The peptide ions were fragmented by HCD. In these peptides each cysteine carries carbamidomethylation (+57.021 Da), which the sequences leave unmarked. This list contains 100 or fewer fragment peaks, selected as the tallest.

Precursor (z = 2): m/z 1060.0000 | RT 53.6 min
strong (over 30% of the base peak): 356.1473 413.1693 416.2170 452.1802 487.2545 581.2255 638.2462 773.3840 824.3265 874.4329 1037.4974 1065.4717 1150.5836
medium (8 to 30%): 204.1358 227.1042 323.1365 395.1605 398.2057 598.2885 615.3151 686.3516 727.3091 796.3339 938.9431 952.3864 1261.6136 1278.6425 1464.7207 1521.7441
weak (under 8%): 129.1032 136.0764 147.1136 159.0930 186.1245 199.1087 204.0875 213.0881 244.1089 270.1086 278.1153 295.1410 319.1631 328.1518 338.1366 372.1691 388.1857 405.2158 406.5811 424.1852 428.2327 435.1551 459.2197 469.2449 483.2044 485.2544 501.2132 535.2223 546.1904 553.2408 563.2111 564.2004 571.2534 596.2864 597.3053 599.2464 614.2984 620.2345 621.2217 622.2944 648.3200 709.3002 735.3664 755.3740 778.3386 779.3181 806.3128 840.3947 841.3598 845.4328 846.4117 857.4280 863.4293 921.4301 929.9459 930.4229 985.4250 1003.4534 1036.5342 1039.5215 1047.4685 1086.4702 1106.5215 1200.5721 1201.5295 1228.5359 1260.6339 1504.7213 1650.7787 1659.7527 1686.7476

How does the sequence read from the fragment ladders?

Neutral precursor mass: 2117.985 Da, from m/z 1060.0000 at charge 2+.

Starting from water plus a proton (19.018), the y series reads from the C-terminus:
y1 147.1136: +128.0958 = K
y2 204.1358: +57.0222 = G
y3 319.1631: +115.0273 = D
y4 416.2170: +97.0539 = P
y5 487.2545: +71.0375 = A
y6 615.3151: +128.0606 = Q
y7 686.3516: +71.0365 = A
y8 773.3840: +87.0324 = S
y9 874.4329: +101.0489 = T
y10 1037.4974: +163.0645 = Y
y11 1150.5836: +113.0862 = L/I
y12 1278.6425: +128.0589 = Q
y13 1464.7207: +186.0782 = W
y14 1521.7441: +57.0234 = G
y15 1650.7787: +129.0346 = E
Last y -> MH+ (whole peptide): 468.21 = an unresolved gap

The steps fix <gap 468.21>EGWQLYTSAQAPDGK, where a mass stands for residues that they leave open. L = Leu or Ile.

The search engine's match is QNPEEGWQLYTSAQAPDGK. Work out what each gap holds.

468.21 = QNPE (calculated 468.197)
Whole peptide: calculated 2117.965 Da, measured 2117.985.

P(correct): 99%
Fragment assignments: 147.1136 [y1], 204.1358 [y2], 319.1631 [y3], 416.2170 [y4], 487.2545 [y5], 615.3151 [y6], 686.3516 [y7], 773.3840 [y8], 874.4329 [y9], 1037.4974 [y10], 1150.5836 [y11], 1278.6425 [y12], 1464.7207 [y13], 1521.7441 [y14], 1650.7787 [y15], 938.9431 [y17++], 841.3598 [b7], 129.1032 [y1-H2O], 186.1245 [y2-H2O], 398.2057 [y4-H2O], 469.2449 [y5-H2O], 597.3053 [y6-H2O], 598.2885 [y6-NH3], 755.3740 [y8-H2O], 1260.6339 [y12-H2O], 1261.6136 [y12-NH3], 1504.7213 [y14-NH3], 929.9459 [y17-H2O++], 323.1365 [b3-NH3], 452.1802 [b4-NH3], 581.2255 [b5-NH3], 638.2462 [b6-NH3], 824.3265 [b7-NH3], 952.3864 [b8-NH3], 1065.4717 [b9-NH3], 1228.5359 [b10-NH3], 1686.7476 [b15-NH3], 199.1087 [int(PE-CO)], 213.0881 [int(PD)], 227.1042 [int(PE)], 244.1089 [int(GW)], 270.1086 [int(PDG)], 338.1366 [int(PEE-H2O)], 356.1473 [int(PEE)], 372.1691 [int(GWQ)], 388.1857 [int(TSAQ)], 405.2158 [int(QLY)], 413.1693 [int(PEEG)], 428.2327 [int(WQL)], 485.2544 [int(GWQL)], 501.2132 [int(EGWQ)], 599.2464 [int(PEEGW)], 727.3091 [int(PEEGWQ)], 136.0764 [imm. Y], 159.0930 [imm. W]